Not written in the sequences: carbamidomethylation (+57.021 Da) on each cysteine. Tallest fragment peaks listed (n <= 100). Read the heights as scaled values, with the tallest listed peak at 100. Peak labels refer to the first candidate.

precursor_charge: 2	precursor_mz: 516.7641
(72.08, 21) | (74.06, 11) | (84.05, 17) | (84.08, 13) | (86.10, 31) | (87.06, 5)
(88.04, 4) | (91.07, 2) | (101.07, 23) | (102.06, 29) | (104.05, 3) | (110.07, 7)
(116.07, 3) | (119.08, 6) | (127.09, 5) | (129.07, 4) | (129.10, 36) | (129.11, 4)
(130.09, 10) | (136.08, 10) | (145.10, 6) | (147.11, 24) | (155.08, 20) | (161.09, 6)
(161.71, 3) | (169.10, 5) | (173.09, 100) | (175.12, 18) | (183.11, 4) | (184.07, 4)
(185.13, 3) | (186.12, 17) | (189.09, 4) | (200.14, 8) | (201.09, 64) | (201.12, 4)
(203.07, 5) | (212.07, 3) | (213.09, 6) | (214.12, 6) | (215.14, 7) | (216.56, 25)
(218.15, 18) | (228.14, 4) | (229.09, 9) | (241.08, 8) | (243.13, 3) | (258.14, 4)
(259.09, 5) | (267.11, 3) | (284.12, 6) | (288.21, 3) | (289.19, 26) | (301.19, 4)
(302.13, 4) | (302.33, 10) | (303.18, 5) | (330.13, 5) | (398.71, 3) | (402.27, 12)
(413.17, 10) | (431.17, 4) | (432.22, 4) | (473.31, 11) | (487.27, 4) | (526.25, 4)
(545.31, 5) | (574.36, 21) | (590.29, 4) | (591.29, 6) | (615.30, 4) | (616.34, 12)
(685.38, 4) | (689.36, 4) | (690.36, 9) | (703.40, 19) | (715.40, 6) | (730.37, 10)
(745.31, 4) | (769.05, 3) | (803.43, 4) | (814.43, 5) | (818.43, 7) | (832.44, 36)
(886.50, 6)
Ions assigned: 147.11: y1 +K, 218.15: y2 +A, 289.19: y3 +A, 402.27: y4 +L, 473.31: y5 +A, 574.36: y6 +T, 703.40: y7 +E, 832.44: y8 +E, 201.09: b2 +AE, 330.13: b3 +E, 129.10: y1-H2O, 130.09: y1-NH3, 200.14: y2-H2O, 201.12: y2-NH3, 685.38: y7-H2O, 814.43: y8-H2O, 173.09: a2, 302.13: a3, 185.13: internal-AL, 241.08: internal-EE-H2O, 259.09: internal-EE, 431.17: internal-EETA, 74.06: T immonium, 84.05: E-H2O immonium, 84.08: K-NH3 immonium, 86.10: L/I immonium, 102.06: E immonium
Rank 1: AEEETALAAK
P(correct): 99%
Could also be: nothing close
Modified residues: none | Theoretical neutral mass: 1031.5135 Da | Mass error: +0.1 ppm | Share of listed intensity explained: 57% | Bonds covered: 8 of 9 | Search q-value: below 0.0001 | Precursor neutral mass: 1031.514 Da

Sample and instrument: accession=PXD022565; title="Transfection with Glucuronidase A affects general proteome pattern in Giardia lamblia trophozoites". Taxonomy: Giardia duodenalis assemblage B. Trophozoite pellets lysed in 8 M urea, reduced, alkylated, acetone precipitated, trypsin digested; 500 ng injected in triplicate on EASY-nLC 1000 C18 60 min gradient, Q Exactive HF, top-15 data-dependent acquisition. Recorded for this sample: strain: WBC6; material: trophozoites; genotype: wild type (untransfected); medium: modified TYI-S-33. The protein sample was treated with trypsin for digestion. Fragmentation was carried out by HCD, with Q Exactive HF as the instrument.